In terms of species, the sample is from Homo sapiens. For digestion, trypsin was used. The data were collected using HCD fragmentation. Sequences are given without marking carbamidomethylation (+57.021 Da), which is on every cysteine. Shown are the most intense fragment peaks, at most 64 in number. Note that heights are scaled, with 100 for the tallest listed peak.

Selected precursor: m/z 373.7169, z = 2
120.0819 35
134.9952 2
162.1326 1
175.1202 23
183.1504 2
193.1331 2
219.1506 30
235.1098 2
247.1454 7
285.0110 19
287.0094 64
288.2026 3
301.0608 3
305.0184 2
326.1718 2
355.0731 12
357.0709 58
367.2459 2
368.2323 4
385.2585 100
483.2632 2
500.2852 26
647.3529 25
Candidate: VFDPLR
How sure: very strong, 99%
PTMs: none | Chemical formula: C35H55N9O9 | Neutral mass: 745.419 Da | Residues the ladder does not order: none
Peaks accounted for: {"175.1202": "y1", "288.2026": "y2", "385.2585": "y3", "500.2852": "y4", "647.3529": "y5", "247.1454": "b2", "367.2459": "y3-H2O", "368.2323": "y3-NH3", "483.2632": "y4-NH3", "219.1506": "a2", "326.1718": "DPL internal", "120.0819": "immonium F"}